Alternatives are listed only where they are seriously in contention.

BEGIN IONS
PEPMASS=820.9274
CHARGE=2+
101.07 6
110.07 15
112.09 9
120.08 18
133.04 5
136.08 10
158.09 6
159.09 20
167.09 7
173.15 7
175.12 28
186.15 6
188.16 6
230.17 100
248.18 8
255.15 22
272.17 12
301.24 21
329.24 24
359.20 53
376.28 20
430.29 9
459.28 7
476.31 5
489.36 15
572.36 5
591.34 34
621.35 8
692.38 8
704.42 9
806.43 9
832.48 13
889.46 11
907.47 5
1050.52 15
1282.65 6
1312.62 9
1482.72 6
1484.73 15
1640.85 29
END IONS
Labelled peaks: y1 +R at 175.12, y2 +P at 272.17, y3 +S at 359.20, y9 at 1050.52, y11 +FD at 1312.62, b1 +(tmt)-V at 329.24, b2 +F at 476.31, b3 +D at 591.34, b4 +L at 704.42, b5 +Q at 832.48, b9 at 1282.65, y1-17 at 158.09, y2-17 at 255.15, a1 at 301.24, precursor at 1640.85, immonium Q at 101.07, immonium R-17 at 112.09, immonium F at 120.08, intact tag at 230.17
Top hit: (tmt)-VFDLQFSTDSPR
How sure: 99%
Formula: C71[13C]4H114N17[15N]O23 | Monoisotopic mass: 1639.8409 Da | Precursor error: -0.4 ppm | Intensity explained: 68% | Cleavages seen: 8 of 11 | Protein: Condensin complex subunit 2 (NCAPH, Q15003) | Residues: 72-83 | Stretches of unproven order: F6-D9

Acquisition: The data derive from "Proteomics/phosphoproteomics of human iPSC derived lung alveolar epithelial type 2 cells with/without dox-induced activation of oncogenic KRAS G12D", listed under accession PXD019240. The sample was obtained from Homo sapiens. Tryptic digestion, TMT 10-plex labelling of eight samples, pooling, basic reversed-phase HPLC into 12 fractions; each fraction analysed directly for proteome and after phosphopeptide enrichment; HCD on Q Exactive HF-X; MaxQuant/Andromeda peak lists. Protease for the digest: trypsin. The instrument was Q Exactive HF-X. Note that fragments of known charge are reported as if singly charged.